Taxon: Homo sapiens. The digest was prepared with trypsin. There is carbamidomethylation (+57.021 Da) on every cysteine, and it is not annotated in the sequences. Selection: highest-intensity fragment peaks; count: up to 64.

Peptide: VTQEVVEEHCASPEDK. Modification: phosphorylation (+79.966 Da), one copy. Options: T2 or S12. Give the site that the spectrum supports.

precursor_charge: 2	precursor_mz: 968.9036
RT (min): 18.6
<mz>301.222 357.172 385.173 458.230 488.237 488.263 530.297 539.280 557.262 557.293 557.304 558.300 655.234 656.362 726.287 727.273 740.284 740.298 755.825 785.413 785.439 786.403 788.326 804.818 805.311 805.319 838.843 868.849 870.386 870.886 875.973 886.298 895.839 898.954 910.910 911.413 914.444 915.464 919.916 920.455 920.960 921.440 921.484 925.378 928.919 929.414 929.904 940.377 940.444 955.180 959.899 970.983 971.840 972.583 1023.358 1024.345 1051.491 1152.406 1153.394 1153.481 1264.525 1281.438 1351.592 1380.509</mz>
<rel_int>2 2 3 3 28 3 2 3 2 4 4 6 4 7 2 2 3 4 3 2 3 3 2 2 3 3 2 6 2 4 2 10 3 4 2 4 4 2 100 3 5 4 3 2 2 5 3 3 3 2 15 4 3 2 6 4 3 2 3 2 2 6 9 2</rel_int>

The site that agrees with b6 at 656.362, y14(2+) at 868.849 and y7 at 886.298 is S12 and not T2. The location is S12: VTQEVVEEHCAS(+79.97)PEDK.

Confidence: 0.99
Interpreted peaks:
b4: 458.230
y4: 488.237
b5-18: 539.280
y5-98: 557.262
b5: 557.293
y5: 655.234
b6: 656.362
y12(2+): 740.298
y13-98(2+): 755.825
b7: 785.413
y7-98: 788.326
y13(2+): 804.818
y13(2+) iso1: 805.319
y14(2+): 868.849
y15-98(2+): 870.386
y15-98(2+) iso1: 870.886
y7: 886.298
b15(2+): 895.839
b8: 914.444
parent-98(2+): 919.916
y8-98: 925.378
parent-18(2+): 959.899
y8: 1023.358
b9: 1051.491
y9: 1152.406
y10: 1281.438
b12-98: 1351.592
y11: 1380.509